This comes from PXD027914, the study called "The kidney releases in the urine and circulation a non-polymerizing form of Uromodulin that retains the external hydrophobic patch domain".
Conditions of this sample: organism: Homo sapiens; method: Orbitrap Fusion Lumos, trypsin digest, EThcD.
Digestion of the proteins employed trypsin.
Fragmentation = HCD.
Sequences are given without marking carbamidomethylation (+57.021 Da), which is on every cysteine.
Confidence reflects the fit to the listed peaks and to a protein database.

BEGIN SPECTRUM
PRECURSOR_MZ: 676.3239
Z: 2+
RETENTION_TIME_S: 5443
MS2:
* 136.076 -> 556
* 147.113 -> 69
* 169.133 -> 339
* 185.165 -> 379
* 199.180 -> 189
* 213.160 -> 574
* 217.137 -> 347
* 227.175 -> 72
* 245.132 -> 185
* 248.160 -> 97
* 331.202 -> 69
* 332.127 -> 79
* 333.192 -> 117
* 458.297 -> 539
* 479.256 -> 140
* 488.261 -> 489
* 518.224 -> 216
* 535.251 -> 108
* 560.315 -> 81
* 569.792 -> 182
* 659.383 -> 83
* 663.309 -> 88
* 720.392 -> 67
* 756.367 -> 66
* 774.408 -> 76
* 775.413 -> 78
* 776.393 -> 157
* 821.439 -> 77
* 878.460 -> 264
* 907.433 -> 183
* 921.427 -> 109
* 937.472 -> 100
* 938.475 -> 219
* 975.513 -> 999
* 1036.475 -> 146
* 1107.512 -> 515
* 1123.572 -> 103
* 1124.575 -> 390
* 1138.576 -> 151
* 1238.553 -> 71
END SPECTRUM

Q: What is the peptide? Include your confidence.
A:
1) LMAEMLQSDWK, probability 99%

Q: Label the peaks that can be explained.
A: [(1107.512, "y(9)"), (217.137, "a(2)"), (518.224, "y(4)-NH3"), (245.132, "b(2)"), (907.433, "y(7)"), (776.393, "y(6)"), (1036.475, "y(8)"), (333.192, "y(2)"), (535.251, "y(4)"), (663.309, "y(5)"), (332.127, "MAE internal"), (1238.553, "y(10)"), (147.113, "y(1)")]

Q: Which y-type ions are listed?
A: y1, y2, y4, y5, y6, y7, y8, y9 and y10.

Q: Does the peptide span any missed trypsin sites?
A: None were missed.